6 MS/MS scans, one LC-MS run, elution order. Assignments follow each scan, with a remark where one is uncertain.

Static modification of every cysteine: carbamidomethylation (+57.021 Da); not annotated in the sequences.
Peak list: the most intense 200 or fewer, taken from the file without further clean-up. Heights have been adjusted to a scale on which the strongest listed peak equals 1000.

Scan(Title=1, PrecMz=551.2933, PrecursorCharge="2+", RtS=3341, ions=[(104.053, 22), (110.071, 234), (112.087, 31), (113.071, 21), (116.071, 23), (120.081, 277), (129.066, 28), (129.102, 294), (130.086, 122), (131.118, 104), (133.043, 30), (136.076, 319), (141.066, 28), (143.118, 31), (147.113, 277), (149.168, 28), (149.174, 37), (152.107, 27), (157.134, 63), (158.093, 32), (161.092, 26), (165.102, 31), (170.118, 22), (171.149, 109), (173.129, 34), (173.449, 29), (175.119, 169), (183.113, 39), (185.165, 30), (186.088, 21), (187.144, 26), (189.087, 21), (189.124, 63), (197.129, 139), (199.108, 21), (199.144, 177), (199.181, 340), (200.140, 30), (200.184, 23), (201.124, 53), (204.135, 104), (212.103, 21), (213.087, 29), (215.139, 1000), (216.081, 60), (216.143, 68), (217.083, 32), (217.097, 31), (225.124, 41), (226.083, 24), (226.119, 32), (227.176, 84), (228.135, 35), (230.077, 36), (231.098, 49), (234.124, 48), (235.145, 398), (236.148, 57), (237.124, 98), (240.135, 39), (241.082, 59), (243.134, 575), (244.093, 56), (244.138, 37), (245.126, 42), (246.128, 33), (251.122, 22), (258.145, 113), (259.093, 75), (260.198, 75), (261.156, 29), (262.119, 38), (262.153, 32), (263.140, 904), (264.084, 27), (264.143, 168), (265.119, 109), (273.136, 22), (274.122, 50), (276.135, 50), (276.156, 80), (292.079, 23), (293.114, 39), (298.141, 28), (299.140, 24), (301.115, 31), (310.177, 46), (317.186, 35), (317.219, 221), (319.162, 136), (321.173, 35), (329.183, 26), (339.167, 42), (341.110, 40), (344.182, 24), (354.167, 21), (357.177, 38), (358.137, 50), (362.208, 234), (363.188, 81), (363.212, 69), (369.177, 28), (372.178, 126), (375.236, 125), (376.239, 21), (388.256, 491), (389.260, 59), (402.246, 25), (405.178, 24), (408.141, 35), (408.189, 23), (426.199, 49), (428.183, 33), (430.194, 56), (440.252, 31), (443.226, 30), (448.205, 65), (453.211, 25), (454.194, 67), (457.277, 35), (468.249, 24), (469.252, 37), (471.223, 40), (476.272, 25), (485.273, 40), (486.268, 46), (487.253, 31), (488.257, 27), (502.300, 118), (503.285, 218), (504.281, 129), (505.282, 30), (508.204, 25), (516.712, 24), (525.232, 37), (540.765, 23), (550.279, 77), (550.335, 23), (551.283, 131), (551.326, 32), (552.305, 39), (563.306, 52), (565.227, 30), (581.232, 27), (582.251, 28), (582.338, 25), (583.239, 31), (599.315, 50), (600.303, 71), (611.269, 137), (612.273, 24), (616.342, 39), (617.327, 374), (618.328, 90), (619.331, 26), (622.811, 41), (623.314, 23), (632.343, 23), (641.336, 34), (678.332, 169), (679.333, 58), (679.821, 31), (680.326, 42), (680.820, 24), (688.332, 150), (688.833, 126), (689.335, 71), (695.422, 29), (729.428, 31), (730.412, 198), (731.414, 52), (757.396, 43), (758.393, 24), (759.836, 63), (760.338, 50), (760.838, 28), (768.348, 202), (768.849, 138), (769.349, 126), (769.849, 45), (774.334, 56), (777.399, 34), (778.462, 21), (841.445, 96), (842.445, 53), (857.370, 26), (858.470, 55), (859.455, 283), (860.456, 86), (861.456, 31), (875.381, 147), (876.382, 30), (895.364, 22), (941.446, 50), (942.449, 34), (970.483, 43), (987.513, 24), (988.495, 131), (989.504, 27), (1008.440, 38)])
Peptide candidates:
* LEELN(deam)NAGIK: 75%
* LEELNN(deam)AGIK: 25%
Protein: Lipoprotein (HMPREF0397_1640, D5REK5)
Explained peaks, taking the likeliest candidate: 129.102 = y1-H2O, 130.086 = y1-NH3, 147.113 = y1, 215.139 = a2, 216.143 = a2 M+1, 225.124 = b2-H2O, 243.134 = b2, 244.138 = b2 M+1, 260.198 = y2, 301.115 = internal-N(deam)NA, 317.219 = y3, 344.182 = a3, 354.167 = b3-H2O, 358.137 = internal-N(deam)NAG, 372.178 = b3, 388.256 = y4, 389.260 = y4 M+1, 485.273 = y5-NH3, 502.300 = y5, 600.303 = y6-NH3, 617.327 = y6, 618.328 = y6 M+1, 619.331 = y6 M+2, 730.412 = y7, 731.414 = y7 M+1, 768.348 = b7-NH3, 769.349 = b7-NH3 M+1, 841.445 = y8-H2O, 842.445 = y8-H2O M+1, 859.455 = y8, 860.456 = y8 M+1, 861.456 = y8 M+2, 970.483 = y9-H2O, 988.495 = y9, 989.504 = y9 M+1

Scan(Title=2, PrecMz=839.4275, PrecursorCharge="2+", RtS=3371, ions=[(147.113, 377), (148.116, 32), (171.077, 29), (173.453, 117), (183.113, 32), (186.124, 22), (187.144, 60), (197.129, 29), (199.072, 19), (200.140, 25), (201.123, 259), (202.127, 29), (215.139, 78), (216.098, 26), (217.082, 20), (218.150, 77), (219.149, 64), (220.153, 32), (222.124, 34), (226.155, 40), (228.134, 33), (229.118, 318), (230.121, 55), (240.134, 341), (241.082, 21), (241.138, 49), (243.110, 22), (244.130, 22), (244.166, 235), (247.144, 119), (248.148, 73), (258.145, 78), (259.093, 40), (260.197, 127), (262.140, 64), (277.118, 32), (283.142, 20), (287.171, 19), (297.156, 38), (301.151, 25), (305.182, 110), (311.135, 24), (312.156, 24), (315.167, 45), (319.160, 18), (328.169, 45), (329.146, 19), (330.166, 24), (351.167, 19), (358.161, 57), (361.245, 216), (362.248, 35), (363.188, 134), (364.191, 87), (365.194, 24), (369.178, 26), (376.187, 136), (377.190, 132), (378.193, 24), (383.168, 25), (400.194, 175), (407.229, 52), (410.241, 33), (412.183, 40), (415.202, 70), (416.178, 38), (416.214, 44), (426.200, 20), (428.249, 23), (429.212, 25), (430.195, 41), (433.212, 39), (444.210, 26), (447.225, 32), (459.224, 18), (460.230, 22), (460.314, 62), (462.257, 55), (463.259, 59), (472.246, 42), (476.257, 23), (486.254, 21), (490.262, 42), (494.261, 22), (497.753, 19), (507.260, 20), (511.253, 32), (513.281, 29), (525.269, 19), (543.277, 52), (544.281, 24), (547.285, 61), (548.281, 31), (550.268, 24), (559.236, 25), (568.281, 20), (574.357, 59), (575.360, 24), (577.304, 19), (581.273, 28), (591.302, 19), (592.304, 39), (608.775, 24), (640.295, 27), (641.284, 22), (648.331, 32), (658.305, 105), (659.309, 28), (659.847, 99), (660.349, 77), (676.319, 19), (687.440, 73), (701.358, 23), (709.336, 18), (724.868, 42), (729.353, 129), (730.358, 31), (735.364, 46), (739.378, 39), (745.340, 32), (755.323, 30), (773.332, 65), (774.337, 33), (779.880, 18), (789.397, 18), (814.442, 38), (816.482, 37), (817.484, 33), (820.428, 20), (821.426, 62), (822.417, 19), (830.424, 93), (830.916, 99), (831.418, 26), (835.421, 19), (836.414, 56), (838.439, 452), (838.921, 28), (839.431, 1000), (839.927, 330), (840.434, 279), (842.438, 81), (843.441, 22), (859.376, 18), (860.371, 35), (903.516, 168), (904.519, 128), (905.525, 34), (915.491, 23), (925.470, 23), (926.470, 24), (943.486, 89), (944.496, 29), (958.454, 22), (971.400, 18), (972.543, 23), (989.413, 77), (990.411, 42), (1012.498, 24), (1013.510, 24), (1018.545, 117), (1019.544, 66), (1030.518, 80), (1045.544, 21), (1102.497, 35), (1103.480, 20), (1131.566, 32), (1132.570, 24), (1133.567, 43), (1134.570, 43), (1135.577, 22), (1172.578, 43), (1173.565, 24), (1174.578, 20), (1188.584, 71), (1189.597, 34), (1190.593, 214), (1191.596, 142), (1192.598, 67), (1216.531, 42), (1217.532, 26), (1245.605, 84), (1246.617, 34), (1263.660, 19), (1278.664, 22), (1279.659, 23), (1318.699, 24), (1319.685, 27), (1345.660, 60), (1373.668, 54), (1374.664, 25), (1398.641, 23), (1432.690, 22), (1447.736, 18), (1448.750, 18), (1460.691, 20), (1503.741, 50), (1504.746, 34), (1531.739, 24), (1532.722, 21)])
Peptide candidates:
* RGADLSELTSTGGQSAK: 50%
* RGADLSEITSTGGQSAK: 50%
Explained peaks, taking the likeliest candidate: 147.113 = y1, 148.116 = y1 M+1, 200.140 = y2-H2O, 201.123 = y2-NH3, 202.127 = y2-NH3 M+1, 216.098 = internal-TGG, 218.150 = y2, 243.110 = internal-GGQ, 287.171 = y3-H2O, 305.182 = y3, 312.156 = internal-LSE-H2O, 330.166 = internal-LSE, 383.168 = b4-NH3, 400.194 = b4, 416.214 = y4-NH3, 472.246 = b9²⁺, 490.262 = y5, 513.281 = b5, 547.285 = y6, 648.331 = y7, 701.358 = a7, 729.353 = b7, 730.358 = b7 M+1, 735.364 = y8, 814.442 = a8, 830.424 = parent-H2O²⁺, 836.414 = y9, 842.438 = b8, 843.441 = b8 M+1, 915.491 = a9, 925.470 = b9-H2O, 926.470 = b9-H2O M+1, 943.486 = b9, 944.496 = b9 M+1, 1012.498 = b10-H2O, 1013.510 = b10-H2O M+1, 1030.518 = b10, 1131.566 = b11, 1132.570 = b11 M+1, 1188.584 = b12, 1189.597 = b12 M+1, 1245.605 = b13, 1246.617 = b13 M+1, 1278.664 = y13, 1279.659 = y13 M+1, 1373.668 = b14, 1374.664 = b14 M+1, 1460.691 = b15, 1503.741 = y16-H2O, 1504.746 = y16-H2O M+1, 1531.739 = b16

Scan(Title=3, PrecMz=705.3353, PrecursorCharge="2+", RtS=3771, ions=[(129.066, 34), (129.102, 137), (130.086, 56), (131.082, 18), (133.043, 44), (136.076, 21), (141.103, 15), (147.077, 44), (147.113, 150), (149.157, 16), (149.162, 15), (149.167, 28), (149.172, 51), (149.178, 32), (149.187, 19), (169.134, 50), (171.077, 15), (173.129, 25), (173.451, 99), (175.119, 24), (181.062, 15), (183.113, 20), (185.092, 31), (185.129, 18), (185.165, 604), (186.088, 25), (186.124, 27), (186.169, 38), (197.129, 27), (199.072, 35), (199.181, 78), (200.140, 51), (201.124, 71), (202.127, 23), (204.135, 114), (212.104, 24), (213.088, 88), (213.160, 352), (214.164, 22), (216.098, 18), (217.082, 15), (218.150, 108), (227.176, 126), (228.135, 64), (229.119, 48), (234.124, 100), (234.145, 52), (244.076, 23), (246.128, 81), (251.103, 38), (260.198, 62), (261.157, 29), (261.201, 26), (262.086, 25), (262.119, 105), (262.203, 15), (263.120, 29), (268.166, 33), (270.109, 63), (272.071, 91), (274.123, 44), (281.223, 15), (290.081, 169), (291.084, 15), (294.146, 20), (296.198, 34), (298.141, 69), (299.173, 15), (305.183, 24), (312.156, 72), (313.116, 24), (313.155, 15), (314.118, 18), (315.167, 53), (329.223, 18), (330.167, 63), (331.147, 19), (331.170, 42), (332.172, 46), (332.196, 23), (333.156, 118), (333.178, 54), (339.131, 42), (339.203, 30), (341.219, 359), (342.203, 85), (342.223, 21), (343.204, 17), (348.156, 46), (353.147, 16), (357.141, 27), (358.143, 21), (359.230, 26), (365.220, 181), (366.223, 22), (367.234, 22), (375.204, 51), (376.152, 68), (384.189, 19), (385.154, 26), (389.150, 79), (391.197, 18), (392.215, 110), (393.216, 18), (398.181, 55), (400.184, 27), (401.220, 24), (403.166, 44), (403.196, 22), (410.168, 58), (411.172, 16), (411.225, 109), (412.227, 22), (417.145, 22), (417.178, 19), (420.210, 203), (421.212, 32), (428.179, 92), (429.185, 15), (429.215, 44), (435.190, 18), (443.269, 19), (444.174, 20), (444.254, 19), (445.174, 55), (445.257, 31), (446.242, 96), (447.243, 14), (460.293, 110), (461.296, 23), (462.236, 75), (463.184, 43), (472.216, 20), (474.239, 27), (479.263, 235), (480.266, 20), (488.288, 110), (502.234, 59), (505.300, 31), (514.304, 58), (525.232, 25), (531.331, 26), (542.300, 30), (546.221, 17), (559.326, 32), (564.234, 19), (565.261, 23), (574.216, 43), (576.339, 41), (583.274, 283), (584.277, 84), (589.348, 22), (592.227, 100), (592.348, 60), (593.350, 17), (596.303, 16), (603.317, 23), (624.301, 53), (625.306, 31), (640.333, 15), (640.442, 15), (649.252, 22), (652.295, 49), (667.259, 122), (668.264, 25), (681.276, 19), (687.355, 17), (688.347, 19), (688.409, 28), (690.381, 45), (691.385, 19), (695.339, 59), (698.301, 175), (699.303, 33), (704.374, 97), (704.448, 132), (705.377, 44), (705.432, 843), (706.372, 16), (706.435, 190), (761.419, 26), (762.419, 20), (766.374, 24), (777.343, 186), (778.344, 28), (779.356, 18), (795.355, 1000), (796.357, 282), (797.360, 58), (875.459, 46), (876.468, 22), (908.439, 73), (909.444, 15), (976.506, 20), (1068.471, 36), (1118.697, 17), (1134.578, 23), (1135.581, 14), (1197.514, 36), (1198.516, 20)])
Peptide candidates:
* IVECIPN(deam)YSEGK: 99%
Calculated mass: 1408.6544 Da | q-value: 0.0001 | Protein: glutamate formimidoyltransferase (ftcD, D5RBK0)
Explained peaks: 129.102 = y1-H2O, 130.086 = y1-NH3, 133.043 = C(cam) immonium, 136.076 = Y immonium, 147.113 = y1, 185.165 = a2, 186.124 = y2-H2O, 186.169 = a2 M+1, 204.135 = y2, 213.160 = b2, 214.164 = b2 M+1, 315.167 = y3-H2O, 333.178 = y3, 342.203 = b3, 343.204 = b3 M+1, 376.152 = internal-PN(deam)Y, 385.154 = internal-ECI-H2O, 389.150 = internal-VEC, 398.181 = y7²⁺, 403.166 = internal-ECI, 420.210 = y4, 421.212 = y4 M+1, 463.184 = internal-PN(deam)YS, 474.239 = a4, 502.234 = b4, 565.261 = y5-H2O, 583.274 = y5, 584.277 = y5 M+1, 592.227 = internal-PN(deam)YSE, 649.252 = internal-PN(deam)YSEG, 681.276 = y6-NH3, 698.301 = y6, 699.303 = y6 M+1, 777.343 = y7-H2O, 778.344 = y7-H2O M+1, 795.355 = y7, 796.357 = y7 M+1, 797.360 = y7 M+2, 908.439 = y8, 909.444 = y8 M+1, 1068.471 = y9, 1197.514 = y10, 1198.516 = y10 M+1

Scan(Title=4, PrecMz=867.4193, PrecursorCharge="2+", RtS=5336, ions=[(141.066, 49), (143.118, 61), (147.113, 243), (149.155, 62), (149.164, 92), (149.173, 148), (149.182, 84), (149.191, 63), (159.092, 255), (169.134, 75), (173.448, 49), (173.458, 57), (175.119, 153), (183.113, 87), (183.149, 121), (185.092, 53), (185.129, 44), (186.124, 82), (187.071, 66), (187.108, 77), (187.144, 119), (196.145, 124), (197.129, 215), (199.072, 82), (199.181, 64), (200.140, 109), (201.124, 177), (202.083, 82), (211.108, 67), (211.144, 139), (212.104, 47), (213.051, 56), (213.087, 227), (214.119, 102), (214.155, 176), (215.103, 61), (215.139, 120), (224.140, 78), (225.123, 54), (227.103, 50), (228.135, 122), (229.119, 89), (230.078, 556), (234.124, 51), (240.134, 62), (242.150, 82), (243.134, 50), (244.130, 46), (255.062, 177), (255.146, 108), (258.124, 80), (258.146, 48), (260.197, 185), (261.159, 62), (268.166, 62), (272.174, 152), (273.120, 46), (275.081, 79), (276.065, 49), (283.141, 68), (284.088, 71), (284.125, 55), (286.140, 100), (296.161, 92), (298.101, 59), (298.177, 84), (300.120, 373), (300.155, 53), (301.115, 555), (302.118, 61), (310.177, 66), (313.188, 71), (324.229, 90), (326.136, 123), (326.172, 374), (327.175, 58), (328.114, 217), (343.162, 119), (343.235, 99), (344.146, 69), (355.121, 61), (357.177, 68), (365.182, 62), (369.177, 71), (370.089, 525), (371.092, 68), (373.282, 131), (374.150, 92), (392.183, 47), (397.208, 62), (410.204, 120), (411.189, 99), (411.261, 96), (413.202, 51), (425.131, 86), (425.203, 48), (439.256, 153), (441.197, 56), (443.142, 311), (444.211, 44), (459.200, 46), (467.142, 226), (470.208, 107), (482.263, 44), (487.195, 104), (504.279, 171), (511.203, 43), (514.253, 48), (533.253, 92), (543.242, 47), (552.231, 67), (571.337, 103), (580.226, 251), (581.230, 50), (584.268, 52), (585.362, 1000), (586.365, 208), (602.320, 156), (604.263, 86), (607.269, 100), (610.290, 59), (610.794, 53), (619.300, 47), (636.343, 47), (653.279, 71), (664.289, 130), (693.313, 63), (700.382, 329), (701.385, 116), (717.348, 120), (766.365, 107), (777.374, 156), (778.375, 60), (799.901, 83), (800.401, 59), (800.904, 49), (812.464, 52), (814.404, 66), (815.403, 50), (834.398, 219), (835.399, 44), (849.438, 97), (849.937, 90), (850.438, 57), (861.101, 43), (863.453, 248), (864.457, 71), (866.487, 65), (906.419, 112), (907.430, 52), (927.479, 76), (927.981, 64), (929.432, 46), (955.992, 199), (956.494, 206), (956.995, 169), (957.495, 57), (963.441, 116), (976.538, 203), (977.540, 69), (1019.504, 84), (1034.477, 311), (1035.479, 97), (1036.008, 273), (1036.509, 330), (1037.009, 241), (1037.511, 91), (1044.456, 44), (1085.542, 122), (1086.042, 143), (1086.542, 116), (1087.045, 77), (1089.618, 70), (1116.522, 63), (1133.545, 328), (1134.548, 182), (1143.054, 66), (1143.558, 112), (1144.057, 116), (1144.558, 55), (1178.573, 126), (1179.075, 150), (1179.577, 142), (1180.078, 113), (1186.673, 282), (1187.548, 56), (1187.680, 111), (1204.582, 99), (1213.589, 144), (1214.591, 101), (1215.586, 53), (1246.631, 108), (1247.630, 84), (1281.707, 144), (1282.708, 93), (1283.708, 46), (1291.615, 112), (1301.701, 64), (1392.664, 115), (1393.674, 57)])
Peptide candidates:
* NDAWINIELGHCYK with an M+1 precursor: 90%
Calculated mass: 1731.8039 Da | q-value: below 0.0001 | Protein: Tetratricopeptide repeat protein (HMPREF0397_0106, D5RA71)
Explained peaks: 147.113 = y1, 159.092 = W immonium, 202.083 = a2, 213.051 = b2-NH3, 230.078 = b2, 273.120 = a3, 284.088 = b3-NH3, 301.115 = b3, 302.118 = b3 M+1, 310.177 = y2, 459.200 = a4, 470.208 = y3, 487.195 = b4, 607.269 = y4, 664.289 = y5, 777.374 = y6, 778.375 = y6 M+1, 906.419 = y7, 907.430 = y7 M+1, 1019.504 = y8, 1116.522 = y9-NH3, 1133.545 = y9, 1134.548 = y9 M+1, 1246.631 = y10, 1247.630 = y10 M+1

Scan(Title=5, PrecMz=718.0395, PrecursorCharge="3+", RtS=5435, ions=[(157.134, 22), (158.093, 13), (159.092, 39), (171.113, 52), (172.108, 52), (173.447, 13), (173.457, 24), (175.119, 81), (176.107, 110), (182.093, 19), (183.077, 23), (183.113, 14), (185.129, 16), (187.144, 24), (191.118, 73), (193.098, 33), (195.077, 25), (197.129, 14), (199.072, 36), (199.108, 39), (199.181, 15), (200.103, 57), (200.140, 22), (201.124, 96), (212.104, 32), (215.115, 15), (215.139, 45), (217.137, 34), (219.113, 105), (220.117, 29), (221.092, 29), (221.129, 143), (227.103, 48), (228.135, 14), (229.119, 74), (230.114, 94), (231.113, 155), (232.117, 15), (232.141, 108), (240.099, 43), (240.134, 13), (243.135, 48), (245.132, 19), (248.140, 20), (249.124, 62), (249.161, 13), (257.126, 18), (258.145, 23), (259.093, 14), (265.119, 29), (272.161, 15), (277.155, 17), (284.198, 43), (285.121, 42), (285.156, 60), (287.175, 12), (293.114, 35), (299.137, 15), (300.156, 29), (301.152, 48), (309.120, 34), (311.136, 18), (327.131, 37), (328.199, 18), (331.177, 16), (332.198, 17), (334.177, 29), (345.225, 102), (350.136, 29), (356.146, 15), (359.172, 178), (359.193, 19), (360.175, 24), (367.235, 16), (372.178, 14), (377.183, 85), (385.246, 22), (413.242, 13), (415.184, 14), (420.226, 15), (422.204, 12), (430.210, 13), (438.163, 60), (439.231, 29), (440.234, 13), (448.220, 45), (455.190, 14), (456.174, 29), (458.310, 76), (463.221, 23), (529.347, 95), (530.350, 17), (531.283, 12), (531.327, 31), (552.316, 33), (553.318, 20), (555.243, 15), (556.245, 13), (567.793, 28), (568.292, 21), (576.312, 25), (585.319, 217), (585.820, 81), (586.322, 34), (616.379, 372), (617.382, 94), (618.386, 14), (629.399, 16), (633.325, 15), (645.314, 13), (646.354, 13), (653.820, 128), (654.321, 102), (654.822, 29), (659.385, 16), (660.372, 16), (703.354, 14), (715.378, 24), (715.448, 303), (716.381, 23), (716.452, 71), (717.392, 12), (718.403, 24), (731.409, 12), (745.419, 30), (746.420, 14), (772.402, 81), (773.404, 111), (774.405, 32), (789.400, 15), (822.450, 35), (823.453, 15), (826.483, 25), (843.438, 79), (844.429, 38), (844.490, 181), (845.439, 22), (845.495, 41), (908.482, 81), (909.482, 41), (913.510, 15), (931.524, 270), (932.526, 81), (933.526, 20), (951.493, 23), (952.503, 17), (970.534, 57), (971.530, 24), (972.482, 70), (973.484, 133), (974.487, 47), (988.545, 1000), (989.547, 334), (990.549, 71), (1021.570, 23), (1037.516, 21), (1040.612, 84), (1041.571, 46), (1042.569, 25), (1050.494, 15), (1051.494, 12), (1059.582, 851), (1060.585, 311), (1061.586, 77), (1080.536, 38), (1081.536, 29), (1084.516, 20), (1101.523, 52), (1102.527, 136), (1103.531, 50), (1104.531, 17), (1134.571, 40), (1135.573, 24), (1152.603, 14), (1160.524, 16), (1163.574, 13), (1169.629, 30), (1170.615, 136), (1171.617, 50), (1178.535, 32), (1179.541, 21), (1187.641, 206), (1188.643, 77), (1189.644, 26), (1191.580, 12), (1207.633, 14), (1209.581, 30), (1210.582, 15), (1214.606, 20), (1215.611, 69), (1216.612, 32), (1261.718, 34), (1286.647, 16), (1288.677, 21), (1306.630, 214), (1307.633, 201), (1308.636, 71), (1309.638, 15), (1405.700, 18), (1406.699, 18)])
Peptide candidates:
* LGYELGLVPEEEYQRVEK with an M+1 precursor: 90%
Calculated mass: 2150.0895 Da | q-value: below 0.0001 | Protein: tRNA uridine 5-carboxymethylaminomethyl modification enzyme MnmG 2 (mnmG2, Q8RI88)
Explained peaks: 171.113 = b2, 258.145 = y2-H2O, 334.177 = b3, 463.221 = b4, 531.327 = y4, 633.325 = b6, 653.820 = y10²⁺, 654.321 = y10²⁺ M+1, 654.822 = y10²⁺ M+2, 659.385 = y5, 703.354 = y11²⁺, 822.450 = y6, 823.453 = y6 M+1, 951.493 = y7, 952.503 = y7 M+1, 1080.536 = y8, 1081.536 = y8 M+1, 1209.581 = y9, 1210.582 = y9 M+1, 1306.630 = y10, 1307.633 = y10 M+1, 1308.636 = y10 M+2, 1309.638 = y10 M+3, 1405.700 = y11, 1406.699 = y11 M+1

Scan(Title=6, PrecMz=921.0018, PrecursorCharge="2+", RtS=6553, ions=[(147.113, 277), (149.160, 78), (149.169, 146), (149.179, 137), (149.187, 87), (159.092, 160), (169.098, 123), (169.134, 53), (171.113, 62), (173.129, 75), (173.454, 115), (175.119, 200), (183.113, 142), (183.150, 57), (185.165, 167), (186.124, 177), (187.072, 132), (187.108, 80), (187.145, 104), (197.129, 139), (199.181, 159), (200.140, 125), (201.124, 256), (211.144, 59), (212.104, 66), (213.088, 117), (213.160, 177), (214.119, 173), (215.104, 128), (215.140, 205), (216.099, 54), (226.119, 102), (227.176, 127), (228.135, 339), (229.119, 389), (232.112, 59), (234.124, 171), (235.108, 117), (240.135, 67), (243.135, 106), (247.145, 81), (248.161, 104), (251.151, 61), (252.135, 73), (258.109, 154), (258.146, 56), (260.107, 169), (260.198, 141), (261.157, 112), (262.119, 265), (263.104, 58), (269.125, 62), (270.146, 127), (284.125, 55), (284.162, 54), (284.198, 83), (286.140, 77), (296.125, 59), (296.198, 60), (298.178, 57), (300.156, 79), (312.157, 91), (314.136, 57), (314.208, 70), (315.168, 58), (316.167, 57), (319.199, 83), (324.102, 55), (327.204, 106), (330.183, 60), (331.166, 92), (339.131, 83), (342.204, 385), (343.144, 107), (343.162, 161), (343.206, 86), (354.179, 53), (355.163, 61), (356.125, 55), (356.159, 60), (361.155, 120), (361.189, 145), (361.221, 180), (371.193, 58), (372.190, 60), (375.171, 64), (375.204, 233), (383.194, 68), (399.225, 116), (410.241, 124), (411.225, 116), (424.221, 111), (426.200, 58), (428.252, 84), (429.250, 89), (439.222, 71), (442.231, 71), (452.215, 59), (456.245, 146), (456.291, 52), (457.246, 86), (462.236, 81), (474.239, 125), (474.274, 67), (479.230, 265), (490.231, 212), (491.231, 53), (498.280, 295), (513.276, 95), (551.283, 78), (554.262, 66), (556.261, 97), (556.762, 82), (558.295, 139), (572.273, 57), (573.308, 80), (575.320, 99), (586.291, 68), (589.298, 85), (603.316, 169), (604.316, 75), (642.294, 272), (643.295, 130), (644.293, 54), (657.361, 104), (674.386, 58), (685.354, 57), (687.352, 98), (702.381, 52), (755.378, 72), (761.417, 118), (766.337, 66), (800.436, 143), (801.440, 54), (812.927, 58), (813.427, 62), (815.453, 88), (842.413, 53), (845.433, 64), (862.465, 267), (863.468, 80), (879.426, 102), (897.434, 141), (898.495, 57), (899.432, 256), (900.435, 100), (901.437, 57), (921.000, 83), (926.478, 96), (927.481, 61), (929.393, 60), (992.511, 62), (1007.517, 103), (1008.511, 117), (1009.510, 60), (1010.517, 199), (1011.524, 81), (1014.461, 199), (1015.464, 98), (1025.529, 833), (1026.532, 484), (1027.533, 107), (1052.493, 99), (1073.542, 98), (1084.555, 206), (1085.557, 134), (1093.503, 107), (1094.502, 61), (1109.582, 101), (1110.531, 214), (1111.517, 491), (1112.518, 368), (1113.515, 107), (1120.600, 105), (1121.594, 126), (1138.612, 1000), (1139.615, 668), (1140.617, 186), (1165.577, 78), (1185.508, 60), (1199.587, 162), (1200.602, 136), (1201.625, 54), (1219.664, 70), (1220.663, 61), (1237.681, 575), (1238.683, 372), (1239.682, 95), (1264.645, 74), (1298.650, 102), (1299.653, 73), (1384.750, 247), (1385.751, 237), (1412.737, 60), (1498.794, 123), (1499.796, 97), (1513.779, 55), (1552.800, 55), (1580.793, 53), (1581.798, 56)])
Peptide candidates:
* LDLNFVIYTSREELK with an M+1 precursor: 99%
Calculated mass: 1838.9778 Da | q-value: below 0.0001 | Protein: ABC transporter, substrate-binding protein, family 5 (HMPREF0397_1636, D5REK1)
Explained peaks: 147.113 = y1, 201.124 = a2, 229.119 = b2, 260.198 = y2, 314.208 = a3, 342.204 = b3, 343.162 = internal-DLN, 343.206 = b3 M+1, 361.189 = internal-NFV, 375.204 = internal-LNF, 428.252 = a4, 439.222 = b4-NH3, 456.245 = b4, 457.246 = b4 M+1, 474.274 = internal-LNFV, 490.231 = internal-DLNF, 491.231 = internal-DLNF M+1, 575.320 = a5, 586.291 = b5-NH3, 603.316 = b5, 604.316 = b5 M+1, 657.361 = y5-NH3, 674.386 = y5, 685.354 = b6-NH3, 702.381 = b6, 761.417 = y6, 845.433 = y7-NH3, 862.465 = y7, 863.468 = y7 M+1, 1007.517 = y8-H2O, 1008.511 = y8-NH3, 1009.510 = y8-NH3 M+1, 1025.529 = y8, 1026.532 = y8 M+1, 1027.533 = y8 M+2, 1120.600 = y9-H2O, 1121.594 = y9-NH3, 1138.612 = y9, 1139.615 = y9 M+1, 1140.617 = y9 M+2, 1219.664 = y10-H2O, 1220.663 = y10-H2O M+1, 1237.681 = y10, 1238.683 = y10 M+1, 1239.682 = y10 M+2, 1384.750 = y11, 1385.751 = y11 M+1, 1498.794 = y12, 1499.796 = y12 M+1, 1552.800 = a13, 1580.793 = b13, 1581.798 = b13 M+1

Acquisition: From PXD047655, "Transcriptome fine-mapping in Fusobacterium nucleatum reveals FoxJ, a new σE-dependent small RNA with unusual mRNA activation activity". Taxon: Fusobacterium nucleatum subsp. nucleatum ATCC 23726. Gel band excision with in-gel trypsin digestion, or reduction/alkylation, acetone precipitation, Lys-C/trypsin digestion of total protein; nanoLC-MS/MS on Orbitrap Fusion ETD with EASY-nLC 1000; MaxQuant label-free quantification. Recorded for this sample: strain: ATCC 23726; material: cells; genome: NZ_CP028109.1. The proteins underwent trypsin digestion. MS2 spectra: HCD, acquired on Orbitrap Fusion.